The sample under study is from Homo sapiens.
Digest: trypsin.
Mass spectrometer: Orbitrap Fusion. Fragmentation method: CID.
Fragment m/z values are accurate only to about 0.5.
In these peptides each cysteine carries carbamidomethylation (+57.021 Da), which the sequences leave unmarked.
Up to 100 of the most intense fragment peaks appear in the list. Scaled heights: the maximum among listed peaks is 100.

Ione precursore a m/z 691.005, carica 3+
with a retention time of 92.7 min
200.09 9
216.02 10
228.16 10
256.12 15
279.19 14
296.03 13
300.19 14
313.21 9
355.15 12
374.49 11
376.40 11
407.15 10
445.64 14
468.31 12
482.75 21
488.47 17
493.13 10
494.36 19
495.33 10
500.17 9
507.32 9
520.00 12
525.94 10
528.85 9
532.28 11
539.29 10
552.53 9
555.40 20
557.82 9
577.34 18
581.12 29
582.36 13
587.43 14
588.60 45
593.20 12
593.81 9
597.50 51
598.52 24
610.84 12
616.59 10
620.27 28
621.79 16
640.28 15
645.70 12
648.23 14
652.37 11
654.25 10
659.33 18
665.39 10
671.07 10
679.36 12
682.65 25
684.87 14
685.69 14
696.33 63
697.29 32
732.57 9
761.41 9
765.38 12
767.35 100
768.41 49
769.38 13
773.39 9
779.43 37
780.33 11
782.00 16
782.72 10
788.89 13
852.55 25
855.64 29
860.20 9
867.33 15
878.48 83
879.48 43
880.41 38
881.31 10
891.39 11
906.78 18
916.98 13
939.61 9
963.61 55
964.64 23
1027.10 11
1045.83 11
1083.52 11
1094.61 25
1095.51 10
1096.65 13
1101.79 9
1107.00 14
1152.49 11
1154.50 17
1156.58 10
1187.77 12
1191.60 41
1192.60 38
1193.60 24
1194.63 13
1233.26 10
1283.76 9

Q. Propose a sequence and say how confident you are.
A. {"LPEQPVDVPSEIADSSMTR": "99%"}

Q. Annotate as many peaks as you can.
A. y3 (407.15) | b4 (468.31) | b9²⁺ (488.47) | y4 (494.36) | y11²⁺ (597.50) | y6 (696.33) | y6+i (697.29) | b7-H2O (761.41) | y7 (767.35) | y7+i (768.41) | b7 (779.43) | b7+i (780.33) | b8 (878.48) | b8+i (879.48) | y8 (880.41) | y8+i (881.31) | b11 (1191.60) | b11+i (1192.60)

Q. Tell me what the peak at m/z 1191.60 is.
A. Ion b11 is the peak at m/z 1191.60: the first 11 residues (LPEQPVDVPSE), charge 1+.

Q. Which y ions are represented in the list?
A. y3, y4, y6, y7, y8 and y11.

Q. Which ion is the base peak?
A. Peak at m/z 767.35, assigned y7: the last 7 residues (ADSSMTR), charge 1+.

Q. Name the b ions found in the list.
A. b4, b7, b8, b9 and b11.